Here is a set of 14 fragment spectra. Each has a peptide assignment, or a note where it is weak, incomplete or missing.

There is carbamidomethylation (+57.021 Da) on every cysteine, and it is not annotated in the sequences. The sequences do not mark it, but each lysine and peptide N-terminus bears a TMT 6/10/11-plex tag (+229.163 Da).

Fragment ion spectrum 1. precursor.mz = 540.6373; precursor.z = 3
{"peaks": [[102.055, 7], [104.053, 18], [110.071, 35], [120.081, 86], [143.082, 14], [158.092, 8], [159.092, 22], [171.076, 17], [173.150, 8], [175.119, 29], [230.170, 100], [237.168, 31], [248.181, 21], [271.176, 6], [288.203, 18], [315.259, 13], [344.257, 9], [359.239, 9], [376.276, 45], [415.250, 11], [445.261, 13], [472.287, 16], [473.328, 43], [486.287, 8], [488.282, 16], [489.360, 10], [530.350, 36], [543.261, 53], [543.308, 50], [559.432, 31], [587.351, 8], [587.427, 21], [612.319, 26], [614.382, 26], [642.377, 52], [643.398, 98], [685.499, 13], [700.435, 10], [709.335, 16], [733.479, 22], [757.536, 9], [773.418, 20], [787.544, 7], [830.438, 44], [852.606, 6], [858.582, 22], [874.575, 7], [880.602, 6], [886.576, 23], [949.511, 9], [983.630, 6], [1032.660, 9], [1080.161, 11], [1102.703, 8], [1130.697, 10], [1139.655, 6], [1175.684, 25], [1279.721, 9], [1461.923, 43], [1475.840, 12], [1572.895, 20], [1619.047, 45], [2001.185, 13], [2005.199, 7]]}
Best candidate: GQAGVMGFP(+15.99)GPK
Conf.: high
PTMs: oxidation on P9
Mass error: -0.4 ppm
Intensity explained: 46%
Order taken from the database: G1-Q2
Ions assigned: 104.053 (imm M), 120.081 (imm F), 230.170 (cleaved tag), 237.168 (y2++), 376.276 (y1), 415.250 (b2), 473.328 (y2), 486.287 (b3), 530.350 (y3), 543.308 (b4), 614.382 (a5), 642.377 (b5), 643.398 (y4), 773.418 (b6), 830.438 (b7)

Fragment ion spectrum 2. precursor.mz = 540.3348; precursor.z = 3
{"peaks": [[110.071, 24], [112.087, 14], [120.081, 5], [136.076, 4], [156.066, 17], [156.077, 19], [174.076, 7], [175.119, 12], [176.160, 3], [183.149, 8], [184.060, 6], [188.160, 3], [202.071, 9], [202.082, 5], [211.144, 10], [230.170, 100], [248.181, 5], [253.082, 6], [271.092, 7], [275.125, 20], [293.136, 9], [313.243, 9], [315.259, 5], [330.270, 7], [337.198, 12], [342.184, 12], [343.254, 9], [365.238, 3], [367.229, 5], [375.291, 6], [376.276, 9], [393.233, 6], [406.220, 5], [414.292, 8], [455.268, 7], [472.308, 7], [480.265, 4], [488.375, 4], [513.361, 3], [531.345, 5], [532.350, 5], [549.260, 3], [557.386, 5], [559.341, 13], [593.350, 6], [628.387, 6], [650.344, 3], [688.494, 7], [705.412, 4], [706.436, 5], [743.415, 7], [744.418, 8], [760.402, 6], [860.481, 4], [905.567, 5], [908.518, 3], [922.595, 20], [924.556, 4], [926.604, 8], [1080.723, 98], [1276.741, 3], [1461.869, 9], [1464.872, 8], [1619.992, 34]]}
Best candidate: ITLLQSSKDR
Conf.: fairly high
PTMs: only the fixed ones
Mass error: +0.4 ppm
Intensity explained: 21%
Order taken from the database: T2-L3, L4-D9
Ions assigned: 112.087 (imm R-NH3), 175.119 (y1), 230.170 (cleaved tag), 315.259 (a1), 343.254 (b1), 557.386 (b3), 1276.741 (y9)

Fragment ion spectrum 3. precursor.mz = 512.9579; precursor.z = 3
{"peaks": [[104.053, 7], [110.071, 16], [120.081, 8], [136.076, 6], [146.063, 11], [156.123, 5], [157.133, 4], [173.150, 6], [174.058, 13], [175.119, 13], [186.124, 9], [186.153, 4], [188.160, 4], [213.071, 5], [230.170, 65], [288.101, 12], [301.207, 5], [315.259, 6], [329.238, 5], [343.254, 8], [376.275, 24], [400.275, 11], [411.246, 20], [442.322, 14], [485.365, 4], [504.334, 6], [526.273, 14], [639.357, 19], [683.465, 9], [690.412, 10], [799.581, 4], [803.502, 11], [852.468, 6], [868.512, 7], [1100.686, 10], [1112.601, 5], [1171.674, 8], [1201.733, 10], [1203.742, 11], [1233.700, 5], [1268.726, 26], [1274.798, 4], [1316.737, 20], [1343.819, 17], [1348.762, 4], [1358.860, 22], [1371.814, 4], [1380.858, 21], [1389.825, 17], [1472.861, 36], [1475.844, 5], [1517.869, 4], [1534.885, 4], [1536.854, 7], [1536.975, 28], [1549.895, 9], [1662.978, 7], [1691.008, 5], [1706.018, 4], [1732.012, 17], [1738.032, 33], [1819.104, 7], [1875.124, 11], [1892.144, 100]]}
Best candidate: IVKWDRDM(+15.99)
Conf.: fairly high
PTMs: oxidation on M8
Mass error: -1.1 ppm
Intensity explained: 17%
Order taken from the database: W4-D5, R6-D7
Ions assigned: 104.053 (imm M), 230.170 (cleaved tag), 315.259 (a1), 343.254 (b1), 442.322 (b2), 799.581 (b3), 1100.686 (b5), 1343.819 (a7), 1371.814 (b7), 1536.854 (precursor)

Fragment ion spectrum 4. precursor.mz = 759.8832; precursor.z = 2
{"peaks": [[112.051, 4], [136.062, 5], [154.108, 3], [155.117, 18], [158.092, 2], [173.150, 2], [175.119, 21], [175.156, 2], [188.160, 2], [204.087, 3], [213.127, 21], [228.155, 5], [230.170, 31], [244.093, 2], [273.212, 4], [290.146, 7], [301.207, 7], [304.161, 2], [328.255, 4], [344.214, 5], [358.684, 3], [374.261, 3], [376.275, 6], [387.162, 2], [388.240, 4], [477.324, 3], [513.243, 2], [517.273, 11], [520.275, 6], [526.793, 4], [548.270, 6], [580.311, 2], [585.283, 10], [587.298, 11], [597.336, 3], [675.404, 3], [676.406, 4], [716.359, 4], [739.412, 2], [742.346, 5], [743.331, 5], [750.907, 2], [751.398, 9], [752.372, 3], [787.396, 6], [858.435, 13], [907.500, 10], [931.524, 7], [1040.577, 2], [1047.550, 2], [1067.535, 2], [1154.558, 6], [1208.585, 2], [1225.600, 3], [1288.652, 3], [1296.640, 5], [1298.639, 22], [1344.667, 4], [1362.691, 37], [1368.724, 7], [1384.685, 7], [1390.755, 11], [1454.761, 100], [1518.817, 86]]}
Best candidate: ASCPAAAPLM(+15.99)ER
Conf.: fairly high
PTMs: oxidation on M10
Mass error: -1.0 ppm
Intensity explained: 22%
Order taken from the database: P4-A5, P8-M10
Ions assigned: 158.092 (y1-NH3), 175.119 (y1), 230.170 (cleaved tag), 273.212 (a1), 301.207 (b1), 304.161 (y2), 388.240 (b2), 520.275 (a3), 548.270 (b3), 597.336 (y5-CH4SO), 716.359 (b5), 739.412 (y7-CH4SO), 787.396 (b6), 858.435 (b7), 907.500 (y9-CH4SO), 1067.535 (y10-CH4SO), 1154.558 (y11-CH4SO)

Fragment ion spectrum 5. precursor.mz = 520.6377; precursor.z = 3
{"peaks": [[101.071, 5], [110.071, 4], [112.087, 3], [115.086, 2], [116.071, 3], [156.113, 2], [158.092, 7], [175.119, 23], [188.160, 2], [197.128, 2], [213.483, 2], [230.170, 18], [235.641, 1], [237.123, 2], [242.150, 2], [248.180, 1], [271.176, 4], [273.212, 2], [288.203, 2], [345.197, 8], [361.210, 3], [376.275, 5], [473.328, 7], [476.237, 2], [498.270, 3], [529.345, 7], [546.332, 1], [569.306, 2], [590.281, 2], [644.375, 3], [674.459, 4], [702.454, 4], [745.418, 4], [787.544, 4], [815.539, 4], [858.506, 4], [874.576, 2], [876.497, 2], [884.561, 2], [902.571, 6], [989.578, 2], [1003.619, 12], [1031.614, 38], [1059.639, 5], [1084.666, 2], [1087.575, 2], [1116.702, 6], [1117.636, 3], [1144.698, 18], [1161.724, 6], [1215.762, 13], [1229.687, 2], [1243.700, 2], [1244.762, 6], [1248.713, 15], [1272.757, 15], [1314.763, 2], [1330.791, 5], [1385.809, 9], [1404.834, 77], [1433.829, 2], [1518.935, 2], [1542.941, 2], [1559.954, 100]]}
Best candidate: MDNLLRDPK
Conf.: fairly high
PTMs: only the fixed ones
Mass error: +0.4 ppm
Intensity explained: 9%
Order taken from the database: L4-D7
Ions assigned: 112.087 (imm R-NH3), 230.170 (cleaved tag), 361.210 (b1), 376.275 (y1), 473.328 (y2), 476.237 (b2), 590.281 (b3), 1084.666 (y7), 1087.575 (b7)

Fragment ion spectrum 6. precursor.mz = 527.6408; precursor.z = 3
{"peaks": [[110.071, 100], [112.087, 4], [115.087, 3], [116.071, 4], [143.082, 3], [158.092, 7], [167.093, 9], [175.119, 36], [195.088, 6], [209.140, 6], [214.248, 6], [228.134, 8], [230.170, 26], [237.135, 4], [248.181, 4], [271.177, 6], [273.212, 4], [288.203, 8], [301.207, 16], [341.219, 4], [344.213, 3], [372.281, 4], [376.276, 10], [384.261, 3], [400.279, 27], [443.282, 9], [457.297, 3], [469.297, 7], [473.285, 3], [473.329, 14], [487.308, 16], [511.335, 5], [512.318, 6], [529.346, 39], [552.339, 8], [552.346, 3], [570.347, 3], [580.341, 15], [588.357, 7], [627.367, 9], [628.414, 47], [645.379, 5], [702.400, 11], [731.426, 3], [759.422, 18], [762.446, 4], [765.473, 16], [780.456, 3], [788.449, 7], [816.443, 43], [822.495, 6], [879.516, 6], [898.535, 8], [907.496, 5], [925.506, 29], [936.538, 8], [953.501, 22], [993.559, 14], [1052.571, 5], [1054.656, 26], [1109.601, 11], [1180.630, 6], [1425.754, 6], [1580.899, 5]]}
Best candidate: AVSTGGGGHVQLLR
Conf.: high
PTMs: only the fixed ones
Mass error: +0.5 ppm
Intensity explained: 80%
Order taken from the database: none
Ions assigned: 110.071 (imm H), 112.087 (imm R-NH3), 158.092 (y1-NH3), 167.093 (int. GH-CO), 175.119 (y1), 195.088 (int. GH), 209.140 (int. HV-CO), 228.134 (int. VQ), 230.170 (cleaved tag), 237.135 (int. HV), 271.177 (y2-NH3), 273.212 (a1), 288.203 (y2), 301.207 (b1), 341.219 (int. VQL), 372.281 (a2), 384.261 (y3-NH3), 400.279 (b2), 469.297 (b3-H2O), 487.308 (b3), 511.335 (y4-H2O), 512.318 (y4-NH3), 529.346 (y4), 570.347 (b4-H2O), 588.357 (b4), 627.367 (b5-H2O), 628.414 (y5), 645.379 (b5), 702.400 (b6), 731.426 (a7), 759.422 (b7), 765.473 (y6), 788.449 (a8), 816.443 (b8), 822.495 (y7), 879.516 (y8), 925.506 (a9), 936.538 (y9), 953.501 (b9), 993.559 (y10), 1052.571 (b10), 1180.630 (b11), 1580.899 (precursor)

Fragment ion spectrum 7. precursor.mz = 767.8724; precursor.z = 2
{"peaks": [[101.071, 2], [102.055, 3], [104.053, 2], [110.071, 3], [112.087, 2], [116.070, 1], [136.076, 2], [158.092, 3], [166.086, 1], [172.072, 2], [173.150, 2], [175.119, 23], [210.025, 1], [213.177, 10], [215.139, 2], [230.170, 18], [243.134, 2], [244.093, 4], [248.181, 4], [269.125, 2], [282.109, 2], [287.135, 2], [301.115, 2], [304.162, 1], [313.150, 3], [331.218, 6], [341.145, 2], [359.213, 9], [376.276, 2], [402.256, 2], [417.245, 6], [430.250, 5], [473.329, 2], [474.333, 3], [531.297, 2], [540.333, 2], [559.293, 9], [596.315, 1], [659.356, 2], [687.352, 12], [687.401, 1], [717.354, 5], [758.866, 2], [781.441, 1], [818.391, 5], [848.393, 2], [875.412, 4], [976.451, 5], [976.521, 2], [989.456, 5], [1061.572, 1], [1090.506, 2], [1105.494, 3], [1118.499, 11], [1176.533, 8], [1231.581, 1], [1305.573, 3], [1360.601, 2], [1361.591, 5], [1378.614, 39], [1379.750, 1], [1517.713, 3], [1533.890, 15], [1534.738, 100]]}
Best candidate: EAEQMGNELER
Conf.: high
PTMs: only the fixed ones
Mass error: +0.4 ppm
Intensity explained: 67%
Order taken from the database: none
Ions assigned: 101.071 (imm Q), 102.055 (imm E), 104.053 (imm M), 112.087 (imm R-NH3), 158.092 (y1-NH3), 175.119 (y1), 230.170 (cleaved tag), 287.135 (y2-NH3), 301.115 (int. GNE), 304.162 (y2), 331.218 (a1), 359.213 (b1), 402.256 (a2), 417.245 (y3), 430.250 (b2), 531.297 (a3), 559.293 (b3), 659.356 (a4), 687.352 (b4), 717.354 (y6), 758.866 (precursor-H2O++), 818.391 (b5), 848.393 (y7), 875.412 (b6), 976.451 (y8), 989.456 (b7), 1090.506 (a8), 1105.494 (y9), 1118.499 (b8), 1176.533 (y10), 1231.581 (b9), 1534.738 (precursor)

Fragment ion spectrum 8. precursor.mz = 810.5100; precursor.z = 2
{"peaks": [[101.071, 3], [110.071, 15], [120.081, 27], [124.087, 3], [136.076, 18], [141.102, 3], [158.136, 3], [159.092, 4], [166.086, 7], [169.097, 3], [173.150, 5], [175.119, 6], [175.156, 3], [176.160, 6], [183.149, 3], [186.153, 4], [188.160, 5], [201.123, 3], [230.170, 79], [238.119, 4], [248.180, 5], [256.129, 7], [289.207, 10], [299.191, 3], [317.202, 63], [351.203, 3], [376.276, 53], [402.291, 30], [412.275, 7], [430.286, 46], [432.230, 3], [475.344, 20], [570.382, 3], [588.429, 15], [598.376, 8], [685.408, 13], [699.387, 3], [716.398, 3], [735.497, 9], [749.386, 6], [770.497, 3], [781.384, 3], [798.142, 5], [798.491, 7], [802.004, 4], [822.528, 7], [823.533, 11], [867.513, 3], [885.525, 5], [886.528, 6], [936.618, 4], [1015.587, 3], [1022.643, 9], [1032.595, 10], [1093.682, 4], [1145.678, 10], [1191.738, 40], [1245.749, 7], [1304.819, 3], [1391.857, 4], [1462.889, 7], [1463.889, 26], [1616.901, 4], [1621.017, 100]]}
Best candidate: SLPASLSFLVK
Conf.: high
PTMs: only the fixed ones
Mass error: -0.6 ppm
Intensity explained: 59%
Order taken from the database: none
Ions assigned: 120.081 (imm F), 141.102 (int. PA-CO), 169.097 (int. PA), 201.123 (int. SL), 230.170 (cleaved tag), 238.119 (int. PAS-H2O), 256.129 (int. PAS), 289.207 (a1), 317.202 (b1), 376.276 (y1), 402.291 (a2), 412.275 (b2-H2O), 430.286 (b2), 475.344 (y2), 570.382 (a4), 588.429 (y3), 598.376 (b4), 685.408 (b5), 735.497 (y4), 770.497 (a6), 798.491 (b6), 802.004 (precursor-NH3++), 822.528 (y5), 867.513 (b7-H2O), 885.525 (b7), 886.528 (b7 iso1), 1022.643 (y7), 1032.595 (b8), 1093.682 (y8), 1145.678 (b9)

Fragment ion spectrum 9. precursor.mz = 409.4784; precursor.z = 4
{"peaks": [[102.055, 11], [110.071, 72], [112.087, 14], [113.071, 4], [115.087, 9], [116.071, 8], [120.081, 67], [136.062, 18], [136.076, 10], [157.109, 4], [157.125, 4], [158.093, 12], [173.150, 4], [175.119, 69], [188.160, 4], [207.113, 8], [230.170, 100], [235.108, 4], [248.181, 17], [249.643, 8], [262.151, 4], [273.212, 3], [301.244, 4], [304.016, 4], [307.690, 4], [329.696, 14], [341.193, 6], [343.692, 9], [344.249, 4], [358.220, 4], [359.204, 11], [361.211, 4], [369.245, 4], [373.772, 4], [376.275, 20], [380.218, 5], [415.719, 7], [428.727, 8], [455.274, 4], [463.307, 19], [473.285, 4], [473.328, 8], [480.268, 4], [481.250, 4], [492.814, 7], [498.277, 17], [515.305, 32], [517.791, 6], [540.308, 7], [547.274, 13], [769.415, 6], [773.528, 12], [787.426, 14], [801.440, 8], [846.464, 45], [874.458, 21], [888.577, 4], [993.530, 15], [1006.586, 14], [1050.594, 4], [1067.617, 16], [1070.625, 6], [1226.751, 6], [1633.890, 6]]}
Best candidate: RGNETSFVPSRR
Conf.: high
PTMs: only the fixed ones
Mass error: -0.4 ppm
Intensity explained: 52%
Order taken from the database: R1-E4, P9-R11
Ions assigned: 102.055 (imm E), 112.087 (imm R-NH3), 120.081 (imm F), 157.109 (y1-H2O), 158.093 (y1-NH3), 175.119 (y1), 230.170 (cleaved tag), 249.643 (y4-NH3++), 307.690 (y5++), 341.193 (int. PSR), 343.692 (b4++), 428.727 (b6-H2O++), 498.277 (y4-NH3), 515.305 (y4), 540.308 (b3-NH3), 769.415 (b5-H2O), 787.426 (b5), 846.464 (a6), 874.458 (b6)

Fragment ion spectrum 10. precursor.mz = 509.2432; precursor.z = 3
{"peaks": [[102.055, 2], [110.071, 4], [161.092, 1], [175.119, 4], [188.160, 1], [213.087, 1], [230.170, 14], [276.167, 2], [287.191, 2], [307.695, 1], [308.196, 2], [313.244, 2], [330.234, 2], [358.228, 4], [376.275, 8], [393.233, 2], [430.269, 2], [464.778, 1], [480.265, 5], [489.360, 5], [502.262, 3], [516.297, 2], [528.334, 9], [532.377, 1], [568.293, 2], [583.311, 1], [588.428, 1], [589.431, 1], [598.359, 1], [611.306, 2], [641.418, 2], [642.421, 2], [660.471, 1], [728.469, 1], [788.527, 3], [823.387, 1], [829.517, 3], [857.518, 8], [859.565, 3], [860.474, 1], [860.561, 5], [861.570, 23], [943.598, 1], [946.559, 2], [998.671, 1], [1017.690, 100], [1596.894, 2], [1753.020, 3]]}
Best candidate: YSMPDNSPETR
Conf.: fairly high
PTMs: only the fixed ones
Mass error: -0.2 ppm
Intensity explained: 15%
Order taken from the database: P4-D5, N6-S7, P8-E9
Ions assigned: 102.055 (imm E), 175.119 (y1), 230.170 (cleaved tag), 276.167 (y2), 393.233 (b1), 480.265 (b2), 502.262 (y4), 583.311 (a3), 611.306 (b3), 823.387 (b5)

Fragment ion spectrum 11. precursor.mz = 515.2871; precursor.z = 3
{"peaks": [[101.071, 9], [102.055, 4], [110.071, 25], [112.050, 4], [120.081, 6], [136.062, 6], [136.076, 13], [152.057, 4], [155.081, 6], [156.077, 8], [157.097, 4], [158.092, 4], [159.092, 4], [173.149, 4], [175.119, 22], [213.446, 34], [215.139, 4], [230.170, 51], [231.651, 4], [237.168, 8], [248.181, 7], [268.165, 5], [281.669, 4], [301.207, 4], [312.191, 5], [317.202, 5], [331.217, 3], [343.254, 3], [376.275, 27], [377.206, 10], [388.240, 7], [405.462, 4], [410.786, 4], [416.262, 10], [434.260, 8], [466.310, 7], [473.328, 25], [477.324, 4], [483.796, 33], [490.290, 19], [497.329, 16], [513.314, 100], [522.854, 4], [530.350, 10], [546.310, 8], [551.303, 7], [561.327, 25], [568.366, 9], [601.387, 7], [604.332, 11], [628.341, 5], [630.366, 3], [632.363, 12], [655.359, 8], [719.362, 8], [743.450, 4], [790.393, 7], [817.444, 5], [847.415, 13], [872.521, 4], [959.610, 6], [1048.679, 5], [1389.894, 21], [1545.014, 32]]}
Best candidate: M(+15.99)LAAQGVDPGLAR
Conf.: high
PTMs: oxidation on M1
Mass error: +0.2 ppm
Intensity explained: 40%
Order taken from the database: Q5-G6, G10-A12
Ions assigned: 101.071 (imm Q), 158.092 (y1-NH3), 175.119 (y1), 230.170 (cleaved tag), 268.165 (int. PGL), 377.206 (b1), 416.262 (y4), 490.290 (b2), 497.329 (b3-CH4SO), 513.314 (y5), 561.327 (b3), 568.366 (b4-CH4SO), 628.341 (y6), 632.363 (b4), 817.444 (b6)

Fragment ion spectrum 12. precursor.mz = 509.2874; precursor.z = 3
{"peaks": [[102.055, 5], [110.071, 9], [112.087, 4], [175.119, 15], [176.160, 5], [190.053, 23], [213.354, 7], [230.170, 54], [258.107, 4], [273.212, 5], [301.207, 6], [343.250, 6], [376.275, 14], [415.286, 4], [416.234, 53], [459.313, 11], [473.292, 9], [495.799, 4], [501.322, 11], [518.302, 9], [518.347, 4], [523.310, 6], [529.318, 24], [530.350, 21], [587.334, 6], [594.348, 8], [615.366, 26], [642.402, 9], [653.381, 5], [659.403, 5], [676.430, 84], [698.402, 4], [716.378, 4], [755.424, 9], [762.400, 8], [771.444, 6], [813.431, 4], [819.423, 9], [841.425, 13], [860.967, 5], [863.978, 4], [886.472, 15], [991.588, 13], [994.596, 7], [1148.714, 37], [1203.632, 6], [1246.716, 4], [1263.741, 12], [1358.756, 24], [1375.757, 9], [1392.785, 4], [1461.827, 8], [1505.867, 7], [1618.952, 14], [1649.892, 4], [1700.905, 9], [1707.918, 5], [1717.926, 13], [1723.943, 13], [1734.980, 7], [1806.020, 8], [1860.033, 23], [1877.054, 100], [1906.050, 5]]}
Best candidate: ITGNM(+15.99)GLAM(+15.99)K
Conf.: fairly high
PTMs: oxidation on M5 and oxidation on M9
Mass error: -0.4 ppm
Intensity explained: 21%
Order taken from the database: T2-G3
Ions assigned: 230.170 (cleaved tag), 343.250 (b1), 376.275 (y1), 459.313 (y2-CH4SO), 501.322 (b3), 523.310 (y2), 530.350 (y3-CH4SO), 594.348 (y3), 615.366 (b4), 698.402 (b5-CH4SO), 755.424 (b6-CH4SO), 762.400 (b5), 819.423 (b6)

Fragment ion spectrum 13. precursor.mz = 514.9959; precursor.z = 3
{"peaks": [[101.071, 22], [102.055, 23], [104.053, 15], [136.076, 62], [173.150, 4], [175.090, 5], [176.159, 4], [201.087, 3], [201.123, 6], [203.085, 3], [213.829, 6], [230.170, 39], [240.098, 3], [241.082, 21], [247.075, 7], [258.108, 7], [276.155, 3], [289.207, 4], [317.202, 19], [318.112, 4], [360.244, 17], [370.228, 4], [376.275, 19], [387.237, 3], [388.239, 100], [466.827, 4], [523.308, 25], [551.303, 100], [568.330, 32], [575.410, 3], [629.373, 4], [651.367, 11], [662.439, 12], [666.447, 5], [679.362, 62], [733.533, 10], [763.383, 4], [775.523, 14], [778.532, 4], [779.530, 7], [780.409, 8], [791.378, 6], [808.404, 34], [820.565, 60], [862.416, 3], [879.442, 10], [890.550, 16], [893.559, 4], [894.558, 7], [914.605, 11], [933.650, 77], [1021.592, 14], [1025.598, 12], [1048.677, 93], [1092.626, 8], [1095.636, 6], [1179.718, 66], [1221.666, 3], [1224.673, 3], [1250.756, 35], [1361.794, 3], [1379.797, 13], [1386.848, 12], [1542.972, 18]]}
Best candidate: KLVDLVNQR
Conf.: low
Ions assigned: 101.071 (imm Q), 230.170 (cleaved tag), 629.373 (y5), 914.605 (b4), 1542.972 (precursor)

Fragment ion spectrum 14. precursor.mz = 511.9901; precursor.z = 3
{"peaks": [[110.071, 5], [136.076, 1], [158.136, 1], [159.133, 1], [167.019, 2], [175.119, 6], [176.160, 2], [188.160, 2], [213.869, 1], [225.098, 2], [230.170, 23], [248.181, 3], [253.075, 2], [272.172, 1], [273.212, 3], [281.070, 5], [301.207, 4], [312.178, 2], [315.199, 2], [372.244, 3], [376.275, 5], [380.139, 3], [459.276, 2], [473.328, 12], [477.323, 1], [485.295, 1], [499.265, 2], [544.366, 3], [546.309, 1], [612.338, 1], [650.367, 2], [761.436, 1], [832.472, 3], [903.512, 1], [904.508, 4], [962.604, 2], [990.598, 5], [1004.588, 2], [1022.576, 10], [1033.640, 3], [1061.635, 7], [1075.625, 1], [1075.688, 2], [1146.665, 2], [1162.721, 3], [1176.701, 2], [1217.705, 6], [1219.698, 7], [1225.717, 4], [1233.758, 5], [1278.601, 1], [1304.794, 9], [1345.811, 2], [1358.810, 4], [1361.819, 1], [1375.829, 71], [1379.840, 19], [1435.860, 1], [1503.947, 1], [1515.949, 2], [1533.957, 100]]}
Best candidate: AASSSKAPK
Conf.: fairly high
PTMs: only the fixed ones
Mass error: -0.7 ppm
Intensity explained: 48%
Order taken from the database: S5-K6
Ions assigned: 230.170 (cleaved tag), 273.212 (a1), 301.207 (b1), 372.244 (b2), 376.275 (y1), 459.276 (b3), 473.328 (y2), 544.366 (y3), 546.309 (b4), 962.604 (a6), 990.598 (b6), 1033.640 (a7), 1061.635 (b7), 1075.688 (y6), 1162.721 (y7), 1233.758 (y8), 1533.957 (precursor)

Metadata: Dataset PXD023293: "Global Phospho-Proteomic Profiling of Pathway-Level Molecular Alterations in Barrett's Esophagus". The material is from Homo sapiens. Protease: trypsin. Acquisition was done on Q Exactive HF-X. Charge deconvolution was applied to those fragments whose charge was readable.